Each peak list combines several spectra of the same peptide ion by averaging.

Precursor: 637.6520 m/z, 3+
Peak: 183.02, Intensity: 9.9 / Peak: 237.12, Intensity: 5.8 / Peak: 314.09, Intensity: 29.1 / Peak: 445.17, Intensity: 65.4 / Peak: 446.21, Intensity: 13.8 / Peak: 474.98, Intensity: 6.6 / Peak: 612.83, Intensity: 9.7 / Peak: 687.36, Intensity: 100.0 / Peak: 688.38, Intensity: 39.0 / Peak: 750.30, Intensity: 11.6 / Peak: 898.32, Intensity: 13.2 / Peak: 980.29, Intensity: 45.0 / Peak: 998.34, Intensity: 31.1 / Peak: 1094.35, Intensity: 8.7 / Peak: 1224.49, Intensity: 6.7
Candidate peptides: {"M[+15.9949]GSFEEAETLLLEALNK": "60%", "another sequence or form": "40%"}
Peaks accounted for: 445.17 (y4) | 446.21 (y4 M+1) | 612.83 (b11²⁺) | 687.36 (y6) | 688.38 (y6 M+1) | 750.30 (b7-H2O) | 980.29 (b9-H2O) | 998.34 (b9) | 1224.49 (b11)

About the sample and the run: Derived from Zea mays. Fragmentation | HCD. Expect fragment mass errors of up to 0.5 m/z.